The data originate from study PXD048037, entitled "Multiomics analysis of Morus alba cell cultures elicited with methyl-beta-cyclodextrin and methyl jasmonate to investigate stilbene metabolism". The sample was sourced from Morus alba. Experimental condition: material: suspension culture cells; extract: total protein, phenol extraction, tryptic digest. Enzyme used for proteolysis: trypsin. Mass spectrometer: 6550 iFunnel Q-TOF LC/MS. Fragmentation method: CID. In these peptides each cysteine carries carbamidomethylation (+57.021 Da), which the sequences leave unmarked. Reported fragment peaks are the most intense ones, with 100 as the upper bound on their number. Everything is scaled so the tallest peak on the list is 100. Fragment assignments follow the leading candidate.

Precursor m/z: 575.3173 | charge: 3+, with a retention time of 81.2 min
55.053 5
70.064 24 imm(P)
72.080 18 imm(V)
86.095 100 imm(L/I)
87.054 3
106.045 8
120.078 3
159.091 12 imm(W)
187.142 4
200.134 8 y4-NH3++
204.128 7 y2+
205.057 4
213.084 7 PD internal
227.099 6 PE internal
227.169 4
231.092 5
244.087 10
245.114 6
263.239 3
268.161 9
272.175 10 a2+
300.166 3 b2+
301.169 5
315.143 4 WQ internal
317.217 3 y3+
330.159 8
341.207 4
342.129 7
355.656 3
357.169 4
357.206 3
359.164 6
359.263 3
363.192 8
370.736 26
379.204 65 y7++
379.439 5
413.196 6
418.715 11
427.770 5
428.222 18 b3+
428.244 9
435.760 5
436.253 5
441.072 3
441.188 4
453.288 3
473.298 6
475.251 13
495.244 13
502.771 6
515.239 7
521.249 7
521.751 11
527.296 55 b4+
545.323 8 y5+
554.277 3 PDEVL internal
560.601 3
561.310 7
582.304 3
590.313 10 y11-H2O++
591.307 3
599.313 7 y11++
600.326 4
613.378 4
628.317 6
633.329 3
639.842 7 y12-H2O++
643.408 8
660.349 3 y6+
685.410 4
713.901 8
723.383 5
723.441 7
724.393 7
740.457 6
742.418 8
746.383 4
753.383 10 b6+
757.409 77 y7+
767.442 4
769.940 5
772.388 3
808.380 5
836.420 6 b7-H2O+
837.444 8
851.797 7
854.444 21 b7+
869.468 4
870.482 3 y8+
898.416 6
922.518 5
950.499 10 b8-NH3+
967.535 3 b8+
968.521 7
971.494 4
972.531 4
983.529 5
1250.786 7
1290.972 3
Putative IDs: {"LWQVPETLPDEVLGK": 0.99}
Modified residues: none; Chemical formula: C80H126N18O24; Calculated monoisotopic mass: 1722.9192 Da; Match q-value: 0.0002; Observed mass: 1722.930 Da; Order not fixed by the main ion series: L1-W2, P5-E6, E11-V12, G14-K15
Another precursor seems to contribute: ANLSELLGADPAVVNLK, charge 3, m/z 575.32; its peaks: b5+ 515.239, y6+ 643.408, y7+ 740.457, b9+ 869.468